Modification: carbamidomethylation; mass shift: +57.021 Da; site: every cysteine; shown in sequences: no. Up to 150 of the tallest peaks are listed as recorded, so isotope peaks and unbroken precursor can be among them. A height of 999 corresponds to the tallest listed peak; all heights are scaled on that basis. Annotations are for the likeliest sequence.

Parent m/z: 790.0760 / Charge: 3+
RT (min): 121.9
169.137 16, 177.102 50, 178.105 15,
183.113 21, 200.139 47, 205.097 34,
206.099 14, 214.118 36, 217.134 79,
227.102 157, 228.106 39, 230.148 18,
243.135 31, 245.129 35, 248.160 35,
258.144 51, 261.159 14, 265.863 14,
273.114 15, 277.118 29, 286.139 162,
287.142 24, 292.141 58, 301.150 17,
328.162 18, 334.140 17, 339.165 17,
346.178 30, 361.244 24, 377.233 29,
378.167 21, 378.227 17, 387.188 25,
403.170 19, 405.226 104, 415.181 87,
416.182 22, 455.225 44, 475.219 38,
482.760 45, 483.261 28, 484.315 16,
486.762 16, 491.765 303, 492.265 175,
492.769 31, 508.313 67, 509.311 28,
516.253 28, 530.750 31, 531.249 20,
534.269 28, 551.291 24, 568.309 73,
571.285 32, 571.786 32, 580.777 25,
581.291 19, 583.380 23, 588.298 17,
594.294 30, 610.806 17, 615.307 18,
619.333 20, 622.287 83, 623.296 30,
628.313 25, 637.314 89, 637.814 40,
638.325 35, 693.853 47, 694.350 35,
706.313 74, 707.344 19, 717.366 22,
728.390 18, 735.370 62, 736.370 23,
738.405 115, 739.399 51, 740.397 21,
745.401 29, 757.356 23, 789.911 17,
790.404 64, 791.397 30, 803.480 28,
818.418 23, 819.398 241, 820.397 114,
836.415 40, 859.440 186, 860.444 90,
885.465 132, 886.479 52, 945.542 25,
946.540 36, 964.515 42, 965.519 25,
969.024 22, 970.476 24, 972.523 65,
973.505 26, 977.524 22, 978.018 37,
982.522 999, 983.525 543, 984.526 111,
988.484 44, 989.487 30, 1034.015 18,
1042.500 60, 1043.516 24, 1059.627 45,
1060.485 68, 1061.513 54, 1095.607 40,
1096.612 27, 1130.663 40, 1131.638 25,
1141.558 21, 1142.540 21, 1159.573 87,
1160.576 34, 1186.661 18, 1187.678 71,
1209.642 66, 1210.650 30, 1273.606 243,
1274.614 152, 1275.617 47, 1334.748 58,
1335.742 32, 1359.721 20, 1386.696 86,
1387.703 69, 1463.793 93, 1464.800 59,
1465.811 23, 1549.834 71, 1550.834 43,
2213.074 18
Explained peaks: y2 +TK at 248.160, y3 +L at 361.244, y4 +F at 508.313, y6 +TE at 738.405, y7 +F at 885.465, y8 +P at 982.522, y8 2+ at 491.765, y9 +I at 1095.607, y10 +N at 1209.642, y14 at 1549.834, y18 2+ at 977.524, b3 +DGI at 286.139, b4 +E at 415.181, b7 +PGH at 706.313, b8 +I at 819.398, b11 2+ +PGS at 530.750, b12 +V at 1159.573, b13 +N at 1273.606, b13 2+ at 637.314, b14 +I at 1386.696, b14 2+ at 693.853, y2-H2O at 230.148, y8-H2O at 964.515, y8-H2O 2+ at 482.760, b11-H2O at 1042.500, b12-H2O at 1141.558, b12-H2O 2+ at 571.285, a3 at 258.144, a4 at 387.188, int VN at 214.118, int PF-CO at 217.134, int EP at 227.102, int IE at 243.135, int PF at 245.129, int FL at 261.159, int EF at 277.118, int PGH at 292.141, int SVN at 301.150, int PFT at 346.178, int FTE at 378.167, int PGHI at 405.226, int PGSVN at 455.225, int PFTE at 475.219, int PGSVNI at 568.309, int PFTEF at 622.287, int PFTEFL at 735.370, int EP isotope at 228.106, b3 isotope at 287.142, b4 isotope at 416.182, y8-H2O 2+ isotope at 483.261, y8 2+ isotope at 492.265, y8 2+ 2nd isotope at 492.769, b11 2+ isotope at 531.249, b12-H2O 2+ isotope at 571.786, int PFTEF isotope at 623.296, b13 2+ isotope at 637.814, b14 2+ isotope at 694.350, int PFTEFL isotope at 736.370, b8 isotope at 820.397, y8-H2O isotope at 965.519, y18 2+ isotope at 978.018, y8 isotope at 983.525, y8 2nd isotope at 984.526, y9 isotope at 1096.612, b12 isotope at 1160.576, y10 isotope at 1210.650, b13 isotope at 1274.614, b13 2nd isotope at 1275.617, b14 isotope at 1387.703, y14 isotope at 1550.834
Peptide: DGIEPGHIPGSVNIPFTEFLTK, secure
Precursor mass error: -2.1 ppm | Explained intensity: 71% | Bond coverage: 13 of 21 | Order taken from the database: D1-I3, P5-H7, P9-S11, T17-E18, T21-K22

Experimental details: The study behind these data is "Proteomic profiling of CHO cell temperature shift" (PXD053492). This sample is of Cricetulus griseus origin. Conditions of this sample: strain: CHO-K1 (monoclonal antibody producing); material: cells; medium: SFM-II; treatment: 37 °C (no shift). Digest: trypsin. Spectra were recorded on Orbitrap Eclipse using HCD fragmentation.